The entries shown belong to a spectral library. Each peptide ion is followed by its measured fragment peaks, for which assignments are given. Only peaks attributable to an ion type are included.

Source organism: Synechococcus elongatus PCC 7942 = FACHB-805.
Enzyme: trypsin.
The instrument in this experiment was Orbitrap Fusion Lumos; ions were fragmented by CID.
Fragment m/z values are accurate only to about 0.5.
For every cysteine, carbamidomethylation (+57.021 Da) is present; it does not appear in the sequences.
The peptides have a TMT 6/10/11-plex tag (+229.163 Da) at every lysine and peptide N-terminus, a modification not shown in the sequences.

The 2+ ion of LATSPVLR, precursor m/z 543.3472
picco 158.07 int. 5.1 (y1-NH3)
picco 175.09 int. 27.1 (y1)
picco 271.28 int. 18.0 (y2-NH3)
picco 315.37 int. 18.6 (a1)
picco 343.30 int. 50.3 (b1)
picco 414.42 int. 36.4 (b2)
picco 415.43 int. 7.3 (b2 iso1)
picco 484.40 int. 9.0 (y4)
picco 515.41 int. 18.2 (b3)
picco 516.43 int. 6.4 (b3 iso1)
picco 534.65 int. 48.9 (p-H2O^2)
picco 571.41 int. 15.9 (y5)
picco 572.47 int. 5.0 (y5 iso1)
picco 584.43 int. 36.6 (b4-H2O)
picco 585.51 int. 6.8 (b4-H2O iso1)
picco 602.47 int. 41.9 (b4)
picco 603.55 int. 12.7 (b4 iso1)
picco 672.52 int. 30.8 (y6)
picco 673.50 int. 11.0 (y6 iso1)
picco 743.51 int. 100.0 (y7)
picco 744.51 int. 36.3 (y7 iso1)
picco 770.60 int. 13.9 (a6)
picco 798.56 int. 90.3 (b6)
picco 799.56 int. 35.5 (b6 iso1)
picco 911.67 int. 62.0 (b7)
picco 912.71 int. 19.8 (b7 iso1)
ID confidence: confident

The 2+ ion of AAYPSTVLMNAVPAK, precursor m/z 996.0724
picco 301.07 int. 4.4 (b1)
picco 372.25 int. 17.6 (b2)
picco 376.25 int. 20.8 (y1)
picco 507.34 int. 9.1 (a3)
picco 526.38 int. 3.7 (y3-H2O)
picco 535.33 int. 33.7 (b3)
picco 536.29 int. 8.1 (b3 iso1)
picco 544.38 int. 100.0 (y3)
picco 545.38 int. 24.0 (y3 iso1)
picco 643.43 int. 17.2 (y4)
picco 644.54 int. 5.4 (y4 iso1)
picco 714.49 int. 7.7 (y5)
picco 719.37 int. 4.8 (b5)
picco 820.46 int. 7.0 (b6)
picco 828.61 int. 9.4 (y6)
picco 901.44 int. 5.3 (b7-H2O)
picco 919.52 int. 12.9 (b7)
picco 920.50 int. 4.9 (b7 iso1)
picco 959.58 int. 10.0 (y7)
picco 960.59 int. 5.7 (y7 iso1)
picco 987.26 int. 7.6 (p-H2O^2)
picco 1032.57 int. 13.5 (b8)
picco 1033.64 int. 5.6 (b8 iso1)
picco 1072.63 int. 13.2 (y8)
picco 1073.66 int. 7.9 (y8 iso1)
picco 1163.64 int. 10.9 (b9)
picco 1164.63 int. 4.5 (b9 iso1)
picco 1171.69 int. 4.6 (y9)
picco 1277.71 int. 7.3 (b10)
picco 1278.75 int. 5.6 (b10 iso1)
picco 1348.69 int. 15.9 (b11)
picco 1349.74 int. 12.6 (b11 iso1)
picco 1447.76 int. 60.4 (b12)
picco 1448.75 int. 43.8 (b12 iso1)
picco 1456.81 int. 32.7 (y12)
picco 1457.82 int. 23.1 (y12 iso1)
ID confidence: confident